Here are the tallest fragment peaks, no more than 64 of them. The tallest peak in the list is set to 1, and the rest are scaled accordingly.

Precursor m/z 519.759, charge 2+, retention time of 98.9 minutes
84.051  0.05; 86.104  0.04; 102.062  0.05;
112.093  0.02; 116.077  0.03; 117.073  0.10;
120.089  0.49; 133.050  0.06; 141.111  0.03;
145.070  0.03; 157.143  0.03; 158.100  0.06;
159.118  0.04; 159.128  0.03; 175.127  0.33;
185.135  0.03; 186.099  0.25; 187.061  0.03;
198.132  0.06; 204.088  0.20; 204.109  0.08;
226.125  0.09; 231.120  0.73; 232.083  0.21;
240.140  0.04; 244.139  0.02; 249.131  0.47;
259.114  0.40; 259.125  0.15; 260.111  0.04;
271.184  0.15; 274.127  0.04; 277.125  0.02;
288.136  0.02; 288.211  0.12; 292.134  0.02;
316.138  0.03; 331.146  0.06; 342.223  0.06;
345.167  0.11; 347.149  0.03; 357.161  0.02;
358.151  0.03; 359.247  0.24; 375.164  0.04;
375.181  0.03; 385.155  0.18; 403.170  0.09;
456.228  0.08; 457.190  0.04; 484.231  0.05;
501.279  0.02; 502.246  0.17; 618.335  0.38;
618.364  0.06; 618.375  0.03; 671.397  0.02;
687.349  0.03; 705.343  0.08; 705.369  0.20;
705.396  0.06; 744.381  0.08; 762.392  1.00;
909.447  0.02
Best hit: EFGSVC[Carbamidomethyl]ALR (confident)
Modifications: carbamidomethylation on C6
Chemical formula: C44H71N13O14S
Neutral mass: 1037.503 Da
Order taken from the database: V5-R9
Fragment assignments: 502.246: y4-NH3; 618.335: y5; 687.349: y6-H2O; 705.369: y6; 744.381: y7-H2O; 762.392: y7; 909.447: y8

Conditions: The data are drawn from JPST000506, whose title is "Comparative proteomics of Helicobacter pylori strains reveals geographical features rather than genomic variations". The sample was digested using trypsin.